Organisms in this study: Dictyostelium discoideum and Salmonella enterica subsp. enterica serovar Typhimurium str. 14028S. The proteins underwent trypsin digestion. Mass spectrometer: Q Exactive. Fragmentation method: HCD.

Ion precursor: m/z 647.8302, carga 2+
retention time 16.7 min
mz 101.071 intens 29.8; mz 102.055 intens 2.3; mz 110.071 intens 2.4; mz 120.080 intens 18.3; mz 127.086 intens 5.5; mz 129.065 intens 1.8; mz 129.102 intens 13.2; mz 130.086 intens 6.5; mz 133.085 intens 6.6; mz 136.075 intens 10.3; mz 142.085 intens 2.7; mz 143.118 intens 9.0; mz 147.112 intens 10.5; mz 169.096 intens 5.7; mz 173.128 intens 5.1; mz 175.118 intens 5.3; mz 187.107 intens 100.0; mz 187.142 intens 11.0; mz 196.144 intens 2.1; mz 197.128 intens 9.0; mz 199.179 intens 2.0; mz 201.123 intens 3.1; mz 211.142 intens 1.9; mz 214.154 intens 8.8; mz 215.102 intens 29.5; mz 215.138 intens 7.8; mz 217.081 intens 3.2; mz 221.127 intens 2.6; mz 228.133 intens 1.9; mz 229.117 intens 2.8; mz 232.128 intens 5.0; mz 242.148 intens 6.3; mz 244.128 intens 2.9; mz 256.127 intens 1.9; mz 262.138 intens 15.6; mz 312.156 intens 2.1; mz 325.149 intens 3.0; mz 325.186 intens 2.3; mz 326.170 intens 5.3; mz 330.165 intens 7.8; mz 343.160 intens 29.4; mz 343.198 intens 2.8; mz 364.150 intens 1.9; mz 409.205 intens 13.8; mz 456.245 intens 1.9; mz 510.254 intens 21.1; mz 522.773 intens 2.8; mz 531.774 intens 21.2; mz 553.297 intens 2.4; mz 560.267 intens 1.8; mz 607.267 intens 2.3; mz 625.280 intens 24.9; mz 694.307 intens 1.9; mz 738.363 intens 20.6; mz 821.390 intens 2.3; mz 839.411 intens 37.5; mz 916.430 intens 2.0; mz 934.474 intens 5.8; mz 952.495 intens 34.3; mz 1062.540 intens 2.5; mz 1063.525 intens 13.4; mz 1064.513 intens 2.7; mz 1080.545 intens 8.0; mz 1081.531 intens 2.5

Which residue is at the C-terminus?
Residue: lysine (K).

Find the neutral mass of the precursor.
Evaluating 2 × (m/z − 1.00728) gives 1293.646 Da.

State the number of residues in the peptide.
Length: 11 residues.

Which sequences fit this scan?
* DVQLTLDTFDK	99%

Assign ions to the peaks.
imm Q (101.071), imm F (120.080), y1-H2O (129.102), y1-NH3 (130.086), y1 (147.112), a2 (187.107), internal LT-CO (187.142), internal LT-H2O (197.128), internal LD-CO (201.123), internal QL-CO (214.154), b2 (215.102), internal LT (215.138), internal DT (217.081), internal VQ (228.133), internal LD (229.117), internal QL (242.148), y2-H2O (244.128), y2 (262.138), internal TLD-H2O (312.156), b3-H2O (325.149), internal QLT-H2O (325.186), internal TLD (330.165), b3 (343.160), internal QLT (343.198), internal DTF (364.150), y3 (409.205), b4 (456.245), y4 (510.254), y9-H2O++ (531.774), y5-H2O (607.267), y5 (625.280), y6 (738.363), y7 (839.411), y8 (952.495), y9-H2O (1062.540), y9-NH3 (1063.525), y9 (1080.545)